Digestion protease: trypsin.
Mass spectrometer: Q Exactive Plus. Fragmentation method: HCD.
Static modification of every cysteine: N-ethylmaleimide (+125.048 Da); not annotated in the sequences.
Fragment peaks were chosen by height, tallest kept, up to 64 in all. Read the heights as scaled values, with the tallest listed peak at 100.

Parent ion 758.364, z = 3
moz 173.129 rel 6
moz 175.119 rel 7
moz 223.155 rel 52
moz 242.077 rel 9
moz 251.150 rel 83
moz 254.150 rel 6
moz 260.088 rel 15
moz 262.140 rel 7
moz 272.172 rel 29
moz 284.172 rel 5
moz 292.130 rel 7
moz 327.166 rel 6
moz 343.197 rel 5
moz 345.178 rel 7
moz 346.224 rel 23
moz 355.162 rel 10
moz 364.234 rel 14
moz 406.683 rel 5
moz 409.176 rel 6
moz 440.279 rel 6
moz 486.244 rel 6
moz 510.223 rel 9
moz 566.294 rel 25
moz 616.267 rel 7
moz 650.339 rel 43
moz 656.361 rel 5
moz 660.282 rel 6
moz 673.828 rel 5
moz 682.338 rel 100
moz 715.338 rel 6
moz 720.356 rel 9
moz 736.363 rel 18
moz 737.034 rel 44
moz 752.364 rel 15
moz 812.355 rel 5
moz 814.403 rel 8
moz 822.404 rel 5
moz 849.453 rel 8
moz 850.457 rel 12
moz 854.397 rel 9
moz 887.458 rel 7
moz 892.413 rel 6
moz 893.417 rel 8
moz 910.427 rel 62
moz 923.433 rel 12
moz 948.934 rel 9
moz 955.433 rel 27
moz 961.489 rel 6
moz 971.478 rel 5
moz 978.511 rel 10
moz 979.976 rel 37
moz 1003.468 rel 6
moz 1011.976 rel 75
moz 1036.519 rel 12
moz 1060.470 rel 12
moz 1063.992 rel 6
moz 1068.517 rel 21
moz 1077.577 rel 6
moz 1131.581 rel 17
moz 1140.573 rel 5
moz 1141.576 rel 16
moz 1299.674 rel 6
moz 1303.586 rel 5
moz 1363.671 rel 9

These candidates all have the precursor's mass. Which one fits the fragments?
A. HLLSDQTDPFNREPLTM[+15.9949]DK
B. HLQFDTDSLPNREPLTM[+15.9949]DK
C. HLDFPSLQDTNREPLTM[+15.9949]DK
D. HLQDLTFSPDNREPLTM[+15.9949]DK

Which one? A, HLLSDQTDPFNREPLTM[+15.9949]DK.

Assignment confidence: almost certain, 99%
Matched peaks:
| m/z | ion |
|---|---|
| 682.338 | y11^2+ |
| 251.150 | b2 |
| 1011.976 | y17^2+ |
| 910.427 | b8 |
| 223.155 | a2 |
| 737.034 | prec-64^3+ |
| 650.339 | y11-64^2+ |
| 979.976 | y17-64^2+ |
| 955.433 | y16^2+ |
| 566.294 | b5 |
| 346.224 | b3-18 |
| 1068.517 | y18^2+ |
| 752.364 | prec-18^3+ |
| 364.234 | b3 |
| 923.433 | y16-64^2+ |
| 1036.519 | y18-64^2+ |
| 1363.671 | y11 |
| 854.397 | y14^2+ |
| 720.356 | y6 |
| 510.223 | y4 |
| 345.178 | y3-64 |
| 262.140 | y2 |
| 892.413 | b8-18 |
| 1003.468 | y17-17^2+ |
| 409.176 | y3 |
| 1299.674 | y11-64 |
| 1063.992 | b18^2+ |
| 673.828 | y11-17^2+ |
| 656.361 | y6-64 |
| 822.404 | y14-64^2+ |